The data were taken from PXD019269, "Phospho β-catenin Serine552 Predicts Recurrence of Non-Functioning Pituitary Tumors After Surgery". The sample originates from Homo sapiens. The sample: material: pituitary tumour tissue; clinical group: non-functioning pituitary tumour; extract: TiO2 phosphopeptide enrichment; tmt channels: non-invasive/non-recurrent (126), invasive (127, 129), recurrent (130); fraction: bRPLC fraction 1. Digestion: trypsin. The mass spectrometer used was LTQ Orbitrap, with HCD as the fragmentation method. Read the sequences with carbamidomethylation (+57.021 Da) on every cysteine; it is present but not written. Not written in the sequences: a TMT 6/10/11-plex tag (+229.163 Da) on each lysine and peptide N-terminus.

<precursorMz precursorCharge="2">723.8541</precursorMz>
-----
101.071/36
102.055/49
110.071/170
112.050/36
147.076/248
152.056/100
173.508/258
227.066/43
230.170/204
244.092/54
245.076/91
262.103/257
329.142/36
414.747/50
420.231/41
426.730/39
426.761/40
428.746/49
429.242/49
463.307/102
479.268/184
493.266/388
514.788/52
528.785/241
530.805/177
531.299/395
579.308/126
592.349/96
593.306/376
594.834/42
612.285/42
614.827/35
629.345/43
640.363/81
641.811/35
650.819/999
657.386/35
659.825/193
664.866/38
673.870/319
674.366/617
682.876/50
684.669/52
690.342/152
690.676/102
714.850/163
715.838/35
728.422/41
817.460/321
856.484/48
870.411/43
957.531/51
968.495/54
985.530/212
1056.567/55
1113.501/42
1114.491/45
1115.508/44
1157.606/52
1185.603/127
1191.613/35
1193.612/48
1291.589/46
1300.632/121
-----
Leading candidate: ARAEAQEAEDQ
Confidence: 99%
Mods: only the fixed ones | Molecular formula: C55[13C]4H96N17[15N]O24 | Calculated monoisotopic mass: 1445.6949 Da | Mass error: -0.9 ppm | Bond coverage: 7 of 10 | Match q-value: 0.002
Peak assignments: 101.071 = Imm-Q; 102.055 = Imm-E; 147.076 = y1+; 230.170 = intact tag; 244.092 = y2-H2O+; 245.076 = y2-NH3+; 262.103 = y2+; 329.142 = int. EAQ; 420.231 = b6-NH3++; 428.746 = b6++; 493.266 = b7++; 528.785 = b8++; 593.306 = b9++; 640.363 = b4-NH3+; 641.811 = b10-H2O++; 650.819 = b10++; 657.386 = b4+; 714.850 = p-H2O++; 728.422 = b5+; 856.484 = b6+; 957.531 = a7+; 968.495 = b7-NH3+; 985.530 = b7+; 1056.567 = b8+; 1157.606 = a9+; 1185.603 = b9+; 1300.632 = b10+